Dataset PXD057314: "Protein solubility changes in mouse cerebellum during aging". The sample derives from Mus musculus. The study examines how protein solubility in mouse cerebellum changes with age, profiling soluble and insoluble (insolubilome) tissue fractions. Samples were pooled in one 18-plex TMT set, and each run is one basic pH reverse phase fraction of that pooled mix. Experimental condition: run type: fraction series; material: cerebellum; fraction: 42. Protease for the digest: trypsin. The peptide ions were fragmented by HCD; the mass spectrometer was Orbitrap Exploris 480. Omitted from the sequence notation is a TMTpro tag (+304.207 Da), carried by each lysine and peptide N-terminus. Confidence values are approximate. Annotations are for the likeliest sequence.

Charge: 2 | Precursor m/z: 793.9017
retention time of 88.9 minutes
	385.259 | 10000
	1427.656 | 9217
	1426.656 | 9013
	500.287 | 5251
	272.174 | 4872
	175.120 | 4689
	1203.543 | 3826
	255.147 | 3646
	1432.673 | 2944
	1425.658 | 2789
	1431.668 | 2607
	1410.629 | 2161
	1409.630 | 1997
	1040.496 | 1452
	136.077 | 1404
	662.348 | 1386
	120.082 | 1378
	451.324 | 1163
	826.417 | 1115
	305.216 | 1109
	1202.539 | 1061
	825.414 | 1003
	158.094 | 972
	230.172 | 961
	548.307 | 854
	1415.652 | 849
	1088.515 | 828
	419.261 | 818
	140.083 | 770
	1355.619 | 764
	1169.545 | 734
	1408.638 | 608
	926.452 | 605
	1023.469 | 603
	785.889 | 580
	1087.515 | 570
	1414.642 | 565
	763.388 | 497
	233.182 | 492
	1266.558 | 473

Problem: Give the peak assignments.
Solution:
| m/z | ion |
|---|---|
| 175.120 | y1 |
| 272.174 | y2 |
| 385.259 | y3 |
| 500.287 | y4 |
| 419.261 | b1 |
| 548.307 | b2 |
| 662.348 | b3 |
| 825.414 | b4 |
| 1087.515 | b6 |
| 1202.539 | b7 |
| 158.094 | y1-NH3 |
| 255.147 | y2-NH3 |
| 120.082 | immonium F |
| 136.077 | immonium Y |
| 305.216 | intact tag |

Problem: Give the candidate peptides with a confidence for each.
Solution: NENYFDDIPR
Confidence: near certain

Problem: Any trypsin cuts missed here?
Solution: No site was missed.

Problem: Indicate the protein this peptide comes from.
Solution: Ankyrin repeat and sterile alpha motif domain-containing protein 1B (Anks1b, Q8BIZ1), residues 1003 to 1012.

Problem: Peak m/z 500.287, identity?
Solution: Peak at m/z 500.287, assigned y4: the last 4 residues (DIPR), charge 1+.